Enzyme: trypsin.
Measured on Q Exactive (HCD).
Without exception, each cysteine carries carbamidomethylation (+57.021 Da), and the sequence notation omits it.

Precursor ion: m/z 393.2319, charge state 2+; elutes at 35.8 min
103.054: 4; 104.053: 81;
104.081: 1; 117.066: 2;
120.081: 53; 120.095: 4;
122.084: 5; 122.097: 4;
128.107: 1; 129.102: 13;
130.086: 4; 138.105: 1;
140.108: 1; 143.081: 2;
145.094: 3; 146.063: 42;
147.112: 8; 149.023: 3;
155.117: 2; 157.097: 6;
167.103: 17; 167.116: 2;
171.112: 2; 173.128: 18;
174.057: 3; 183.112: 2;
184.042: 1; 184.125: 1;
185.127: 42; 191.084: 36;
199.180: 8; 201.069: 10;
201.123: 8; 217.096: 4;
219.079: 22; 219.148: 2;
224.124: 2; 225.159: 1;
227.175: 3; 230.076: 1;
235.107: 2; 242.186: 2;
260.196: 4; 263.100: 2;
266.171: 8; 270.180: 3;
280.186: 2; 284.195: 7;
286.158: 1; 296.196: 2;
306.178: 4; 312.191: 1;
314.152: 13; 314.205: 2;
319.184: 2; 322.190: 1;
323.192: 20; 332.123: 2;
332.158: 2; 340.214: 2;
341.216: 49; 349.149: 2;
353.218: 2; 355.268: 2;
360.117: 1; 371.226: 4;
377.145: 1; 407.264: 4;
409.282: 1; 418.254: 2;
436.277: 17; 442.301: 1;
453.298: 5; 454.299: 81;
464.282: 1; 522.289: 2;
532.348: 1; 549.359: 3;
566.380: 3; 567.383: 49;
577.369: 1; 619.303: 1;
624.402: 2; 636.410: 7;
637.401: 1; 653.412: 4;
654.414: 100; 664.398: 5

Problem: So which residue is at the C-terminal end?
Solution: That is lysine (K).

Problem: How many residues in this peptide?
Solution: It contains 7 residues.

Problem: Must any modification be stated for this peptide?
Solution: No reportable modification.

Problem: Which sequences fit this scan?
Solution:
#1 MSPPLLK | 85%
#2 something else | 15%

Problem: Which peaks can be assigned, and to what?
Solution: 147.112: y1 | 260.196: y2 | 567.383: y5 | 284.195: y5^2 | 654.414: y6 | 219.079: b2 | 129.102: y1-18 | 130.086: y1-17 | 242.186: y2-18 | 355.268: y3-18 | 636.410: y6-18 | 201.069: b2-18 | 191.084: a2 | 104.053: immonium M

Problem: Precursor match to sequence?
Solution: The calculated m/z equals 393.2331; accordingly, the error equals -3.1 ppm.

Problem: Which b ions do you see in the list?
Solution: b2.

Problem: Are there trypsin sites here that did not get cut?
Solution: There are none.

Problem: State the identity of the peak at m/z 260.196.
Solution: m/z 260.196: y2, the last 2 residues (LK), charge 1+.